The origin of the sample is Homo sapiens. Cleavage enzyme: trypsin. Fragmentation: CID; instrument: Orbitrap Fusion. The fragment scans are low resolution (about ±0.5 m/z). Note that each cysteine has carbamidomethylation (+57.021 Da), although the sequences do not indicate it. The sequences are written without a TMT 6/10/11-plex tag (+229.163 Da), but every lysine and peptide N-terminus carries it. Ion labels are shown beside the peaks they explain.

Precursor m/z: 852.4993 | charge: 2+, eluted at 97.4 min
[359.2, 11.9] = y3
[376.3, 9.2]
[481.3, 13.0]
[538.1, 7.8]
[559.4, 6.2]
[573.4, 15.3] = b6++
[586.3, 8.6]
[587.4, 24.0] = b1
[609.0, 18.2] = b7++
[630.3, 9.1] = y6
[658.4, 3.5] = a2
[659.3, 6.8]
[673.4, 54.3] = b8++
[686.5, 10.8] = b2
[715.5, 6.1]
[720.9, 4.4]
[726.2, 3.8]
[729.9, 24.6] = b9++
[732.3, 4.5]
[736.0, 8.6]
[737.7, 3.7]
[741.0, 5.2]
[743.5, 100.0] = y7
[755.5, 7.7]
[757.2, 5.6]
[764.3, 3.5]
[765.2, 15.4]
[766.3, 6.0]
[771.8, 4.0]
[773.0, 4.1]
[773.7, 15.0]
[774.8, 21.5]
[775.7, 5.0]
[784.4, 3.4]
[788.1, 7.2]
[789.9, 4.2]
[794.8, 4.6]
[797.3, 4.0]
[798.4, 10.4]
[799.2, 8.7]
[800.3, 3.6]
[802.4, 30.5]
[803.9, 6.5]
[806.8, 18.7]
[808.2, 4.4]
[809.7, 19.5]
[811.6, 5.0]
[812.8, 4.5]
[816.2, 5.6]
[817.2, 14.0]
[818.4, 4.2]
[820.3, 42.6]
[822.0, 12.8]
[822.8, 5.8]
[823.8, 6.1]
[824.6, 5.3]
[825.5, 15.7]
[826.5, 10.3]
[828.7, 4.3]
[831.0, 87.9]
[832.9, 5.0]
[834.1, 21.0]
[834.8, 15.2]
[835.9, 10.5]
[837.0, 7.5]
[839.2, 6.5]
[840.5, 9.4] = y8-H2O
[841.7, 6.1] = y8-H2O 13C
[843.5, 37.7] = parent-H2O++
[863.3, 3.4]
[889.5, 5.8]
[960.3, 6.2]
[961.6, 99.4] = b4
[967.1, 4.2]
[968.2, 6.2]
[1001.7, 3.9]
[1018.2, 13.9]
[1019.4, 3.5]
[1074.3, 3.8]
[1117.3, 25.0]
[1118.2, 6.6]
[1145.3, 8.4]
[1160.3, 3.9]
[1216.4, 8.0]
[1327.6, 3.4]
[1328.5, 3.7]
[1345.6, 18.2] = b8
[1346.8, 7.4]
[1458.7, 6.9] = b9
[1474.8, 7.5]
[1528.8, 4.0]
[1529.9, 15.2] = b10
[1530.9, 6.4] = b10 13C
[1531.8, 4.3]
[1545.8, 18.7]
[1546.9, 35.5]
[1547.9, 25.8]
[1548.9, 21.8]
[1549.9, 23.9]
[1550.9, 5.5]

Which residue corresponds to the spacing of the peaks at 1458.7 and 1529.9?
Taking the difference yields 71.2, in agreement with alanine (A), residue mass 71.0.

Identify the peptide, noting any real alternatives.
- KVCDIAAELAR	0.99

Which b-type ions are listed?
b1, b2, b4, b6, b7, b8, b9 and b10.